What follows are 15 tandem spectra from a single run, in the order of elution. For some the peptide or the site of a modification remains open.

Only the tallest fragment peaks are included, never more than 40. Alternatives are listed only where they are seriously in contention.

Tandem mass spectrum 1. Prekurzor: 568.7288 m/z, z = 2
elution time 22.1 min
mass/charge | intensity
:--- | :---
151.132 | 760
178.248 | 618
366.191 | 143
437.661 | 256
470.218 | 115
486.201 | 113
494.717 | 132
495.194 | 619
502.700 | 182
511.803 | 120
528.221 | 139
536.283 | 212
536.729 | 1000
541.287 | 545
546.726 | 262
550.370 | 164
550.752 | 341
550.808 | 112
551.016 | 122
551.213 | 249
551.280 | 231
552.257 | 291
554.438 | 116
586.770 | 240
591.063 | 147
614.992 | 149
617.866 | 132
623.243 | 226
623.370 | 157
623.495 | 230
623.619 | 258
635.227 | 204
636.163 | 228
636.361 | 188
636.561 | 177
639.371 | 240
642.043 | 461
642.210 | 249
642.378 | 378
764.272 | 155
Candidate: none found

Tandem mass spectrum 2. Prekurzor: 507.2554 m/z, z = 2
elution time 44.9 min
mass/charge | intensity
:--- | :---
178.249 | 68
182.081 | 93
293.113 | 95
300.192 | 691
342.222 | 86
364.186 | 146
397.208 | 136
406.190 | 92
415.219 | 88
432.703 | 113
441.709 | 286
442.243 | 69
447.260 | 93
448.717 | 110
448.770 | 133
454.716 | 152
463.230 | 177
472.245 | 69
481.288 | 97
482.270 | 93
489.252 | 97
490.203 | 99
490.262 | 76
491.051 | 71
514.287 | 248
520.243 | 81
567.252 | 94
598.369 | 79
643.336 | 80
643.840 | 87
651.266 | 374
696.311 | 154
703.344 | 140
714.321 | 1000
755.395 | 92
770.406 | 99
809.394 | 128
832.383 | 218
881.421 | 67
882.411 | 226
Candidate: AHQETFPAL
Est. probability: 90%
Residues whose order the peaks leave open: A1-T5
Assignments:
- b6, 714.321
- y3, 300.192
- b8++, 441.709
- b8, 882.411
- b6-H2O, 696.311
- b8-H2O++, 432.703
- b5, 567.252
- y4, 447.260
- b7++, 406.190

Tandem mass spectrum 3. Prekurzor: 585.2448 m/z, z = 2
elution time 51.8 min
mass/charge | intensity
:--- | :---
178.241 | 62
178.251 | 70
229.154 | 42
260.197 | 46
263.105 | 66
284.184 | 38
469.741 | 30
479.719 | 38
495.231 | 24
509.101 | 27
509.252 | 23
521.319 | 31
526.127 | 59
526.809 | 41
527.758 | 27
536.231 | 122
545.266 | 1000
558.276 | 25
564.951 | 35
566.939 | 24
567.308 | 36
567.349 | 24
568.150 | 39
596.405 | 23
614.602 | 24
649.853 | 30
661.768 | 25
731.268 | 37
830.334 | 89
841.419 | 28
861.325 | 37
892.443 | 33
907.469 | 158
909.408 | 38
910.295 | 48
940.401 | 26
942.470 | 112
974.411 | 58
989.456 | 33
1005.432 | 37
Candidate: not identified

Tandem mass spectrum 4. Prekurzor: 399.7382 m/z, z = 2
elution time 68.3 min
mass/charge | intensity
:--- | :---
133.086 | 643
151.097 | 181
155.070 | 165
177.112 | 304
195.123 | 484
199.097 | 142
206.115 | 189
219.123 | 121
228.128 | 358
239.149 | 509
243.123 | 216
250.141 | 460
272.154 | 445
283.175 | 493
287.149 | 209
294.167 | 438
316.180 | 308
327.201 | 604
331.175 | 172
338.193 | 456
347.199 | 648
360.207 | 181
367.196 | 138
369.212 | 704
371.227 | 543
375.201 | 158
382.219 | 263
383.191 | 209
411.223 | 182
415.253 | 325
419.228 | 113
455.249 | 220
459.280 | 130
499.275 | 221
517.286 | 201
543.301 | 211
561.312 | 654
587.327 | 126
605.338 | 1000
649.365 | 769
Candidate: no reliable match

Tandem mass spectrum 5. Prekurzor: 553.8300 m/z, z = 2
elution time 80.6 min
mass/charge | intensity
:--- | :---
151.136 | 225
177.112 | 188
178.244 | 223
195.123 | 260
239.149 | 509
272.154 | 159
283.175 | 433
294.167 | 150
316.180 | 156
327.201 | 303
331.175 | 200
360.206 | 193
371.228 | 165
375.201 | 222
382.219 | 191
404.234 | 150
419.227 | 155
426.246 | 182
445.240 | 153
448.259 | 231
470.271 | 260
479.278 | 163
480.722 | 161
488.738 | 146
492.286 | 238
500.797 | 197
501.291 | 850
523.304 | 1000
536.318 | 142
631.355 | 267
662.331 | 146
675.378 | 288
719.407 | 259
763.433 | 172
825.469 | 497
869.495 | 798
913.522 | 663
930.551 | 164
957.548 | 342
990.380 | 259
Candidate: no confident match

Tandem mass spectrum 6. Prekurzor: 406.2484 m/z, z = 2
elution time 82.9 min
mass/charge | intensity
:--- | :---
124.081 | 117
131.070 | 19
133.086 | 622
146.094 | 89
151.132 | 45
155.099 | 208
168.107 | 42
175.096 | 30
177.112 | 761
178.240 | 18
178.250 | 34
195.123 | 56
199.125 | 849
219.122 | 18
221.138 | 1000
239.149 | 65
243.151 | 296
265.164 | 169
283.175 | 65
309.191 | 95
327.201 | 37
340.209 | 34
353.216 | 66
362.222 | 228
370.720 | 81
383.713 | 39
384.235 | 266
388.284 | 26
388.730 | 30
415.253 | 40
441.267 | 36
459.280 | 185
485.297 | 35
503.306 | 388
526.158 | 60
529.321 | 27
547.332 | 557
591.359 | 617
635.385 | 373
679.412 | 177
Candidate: not identified

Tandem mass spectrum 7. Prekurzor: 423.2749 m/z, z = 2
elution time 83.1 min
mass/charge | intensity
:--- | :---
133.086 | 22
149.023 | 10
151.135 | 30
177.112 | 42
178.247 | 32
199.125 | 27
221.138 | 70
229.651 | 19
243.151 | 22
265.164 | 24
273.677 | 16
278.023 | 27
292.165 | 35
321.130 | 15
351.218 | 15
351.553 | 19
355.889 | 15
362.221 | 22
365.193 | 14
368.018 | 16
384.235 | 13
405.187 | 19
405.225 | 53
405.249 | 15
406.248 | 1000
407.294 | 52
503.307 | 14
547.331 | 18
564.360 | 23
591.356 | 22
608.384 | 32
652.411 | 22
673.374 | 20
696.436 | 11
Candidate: not identified

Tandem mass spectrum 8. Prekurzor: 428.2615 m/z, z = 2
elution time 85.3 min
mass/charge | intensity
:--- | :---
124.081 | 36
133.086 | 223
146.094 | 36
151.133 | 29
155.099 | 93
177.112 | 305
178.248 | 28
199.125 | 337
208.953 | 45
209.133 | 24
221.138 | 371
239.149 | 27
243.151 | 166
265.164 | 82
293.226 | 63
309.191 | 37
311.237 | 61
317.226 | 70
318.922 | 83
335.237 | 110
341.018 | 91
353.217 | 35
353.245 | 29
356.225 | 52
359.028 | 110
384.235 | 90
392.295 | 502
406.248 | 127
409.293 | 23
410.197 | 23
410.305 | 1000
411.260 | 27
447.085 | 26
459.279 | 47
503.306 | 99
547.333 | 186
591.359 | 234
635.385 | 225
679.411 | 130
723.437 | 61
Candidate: none found

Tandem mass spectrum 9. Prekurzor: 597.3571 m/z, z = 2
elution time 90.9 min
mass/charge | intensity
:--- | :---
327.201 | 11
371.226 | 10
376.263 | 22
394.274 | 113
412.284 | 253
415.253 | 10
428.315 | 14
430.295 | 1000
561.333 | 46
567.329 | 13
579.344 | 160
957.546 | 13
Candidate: none found

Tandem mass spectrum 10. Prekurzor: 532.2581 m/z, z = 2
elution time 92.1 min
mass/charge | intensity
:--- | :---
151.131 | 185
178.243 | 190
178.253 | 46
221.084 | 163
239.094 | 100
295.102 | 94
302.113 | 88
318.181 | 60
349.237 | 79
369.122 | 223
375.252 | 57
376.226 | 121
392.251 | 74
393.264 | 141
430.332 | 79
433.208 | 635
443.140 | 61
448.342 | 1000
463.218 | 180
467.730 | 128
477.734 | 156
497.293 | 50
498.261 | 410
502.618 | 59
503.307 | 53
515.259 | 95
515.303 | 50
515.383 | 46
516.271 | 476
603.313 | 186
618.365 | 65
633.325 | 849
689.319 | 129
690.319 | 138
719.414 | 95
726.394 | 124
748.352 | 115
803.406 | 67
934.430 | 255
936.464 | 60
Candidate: no peptide assigned

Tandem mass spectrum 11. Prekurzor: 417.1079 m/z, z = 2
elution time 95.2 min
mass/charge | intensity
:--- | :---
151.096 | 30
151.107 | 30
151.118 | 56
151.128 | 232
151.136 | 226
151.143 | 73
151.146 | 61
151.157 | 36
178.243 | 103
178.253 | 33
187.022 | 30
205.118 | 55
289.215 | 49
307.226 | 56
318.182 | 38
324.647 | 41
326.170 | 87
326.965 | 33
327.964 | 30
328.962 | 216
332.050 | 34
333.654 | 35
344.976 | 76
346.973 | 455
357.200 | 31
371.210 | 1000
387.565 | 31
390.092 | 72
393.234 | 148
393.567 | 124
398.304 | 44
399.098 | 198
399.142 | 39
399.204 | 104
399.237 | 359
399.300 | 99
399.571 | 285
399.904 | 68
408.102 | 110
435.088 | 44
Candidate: no peptide assigned

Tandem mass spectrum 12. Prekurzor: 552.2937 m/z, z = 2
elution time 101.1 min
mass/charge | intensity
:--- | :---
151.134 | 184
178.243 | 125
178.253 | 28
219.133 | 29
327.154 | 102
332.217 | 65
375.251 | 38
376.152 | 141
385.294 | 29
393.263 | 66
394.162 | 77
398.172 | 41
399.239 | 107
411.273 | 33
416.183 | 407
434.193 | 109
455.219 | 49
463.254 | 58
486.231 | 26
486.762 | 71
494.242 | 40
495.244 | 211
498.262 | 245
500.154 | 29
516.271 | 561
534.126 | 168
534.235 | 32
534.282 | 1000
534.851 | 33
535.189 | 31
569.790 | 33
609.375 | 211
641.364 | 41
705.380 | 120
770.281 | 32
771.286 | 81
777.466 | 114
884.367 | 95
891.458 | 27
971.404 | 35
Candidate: unidentified

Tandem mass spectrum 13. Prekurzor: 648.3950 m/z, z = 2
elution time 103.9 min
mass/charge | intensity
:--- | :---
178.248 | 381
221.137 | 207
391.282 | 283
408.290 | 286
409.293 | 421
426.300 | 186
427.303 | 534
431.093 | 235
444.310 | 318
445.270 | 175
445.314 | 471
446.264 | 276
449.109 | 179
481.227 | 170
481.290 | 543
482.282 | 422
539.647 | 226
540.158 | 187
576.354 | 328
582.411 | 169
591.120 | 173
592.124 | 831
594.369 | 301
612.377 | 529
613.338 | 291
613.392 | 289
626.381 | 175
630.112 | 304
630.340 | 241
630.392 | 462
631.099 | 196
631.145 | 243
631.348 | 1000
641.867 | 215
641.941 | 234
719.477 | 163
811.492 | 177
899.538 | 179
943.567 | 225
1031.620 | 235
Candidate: no peptide assigned

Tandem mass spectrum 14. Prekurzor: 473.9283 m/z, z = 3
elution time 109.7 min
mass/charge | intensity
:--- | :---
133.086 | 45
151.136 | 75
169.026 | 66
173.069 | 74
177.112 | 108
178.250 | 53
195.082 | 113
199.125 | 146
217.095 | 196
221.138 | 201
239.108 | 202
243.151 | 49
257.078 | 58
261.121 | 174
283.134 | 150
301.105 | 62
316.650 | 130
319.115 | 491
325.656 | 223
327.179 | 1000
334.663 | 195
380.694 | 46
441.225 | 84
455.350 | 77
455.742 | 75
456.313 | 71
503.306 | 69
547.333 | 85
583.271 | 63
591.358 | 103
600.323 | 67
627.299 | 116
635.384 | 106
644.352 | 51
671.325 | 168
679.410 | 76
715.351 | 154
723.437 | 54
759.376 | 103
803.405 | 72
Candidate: not identified

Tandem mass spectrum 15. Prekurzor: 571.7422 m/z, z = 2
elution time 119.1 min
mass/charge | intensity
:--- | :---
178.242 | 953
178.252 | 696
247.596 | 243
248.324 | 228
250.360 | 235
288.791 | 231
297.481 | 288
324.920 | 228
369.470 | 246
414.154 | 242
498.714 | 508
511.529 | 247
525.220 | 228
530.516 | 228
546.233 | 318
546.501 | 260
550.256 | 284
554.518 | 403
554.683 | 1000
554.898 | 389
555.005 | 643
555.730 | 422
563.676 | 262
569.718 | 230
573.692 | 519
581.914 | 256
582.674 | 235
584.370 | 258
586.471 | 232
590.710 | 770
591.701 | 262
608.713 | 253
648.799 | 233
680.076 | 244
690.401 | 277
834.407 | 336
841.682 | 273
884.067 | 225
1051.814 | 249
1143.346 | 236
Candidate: no confident match

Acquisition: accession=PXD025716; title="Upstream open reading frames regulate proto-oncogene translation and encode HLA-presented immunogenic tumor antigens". The sample was obtained from Homo sapiens. The sample: material: CD34-enriched hematopoietic progenitor cells from mobilized blood; clinical group: benign (no hematological malignancy); extract: HLA class I peptides (W6/32 immunoaffinity); method: nano-LC-MS/MS, Orbitrap Fusion Lumos, CID, positive. Prep note: protease digestion skipped. Dissociation method: CID.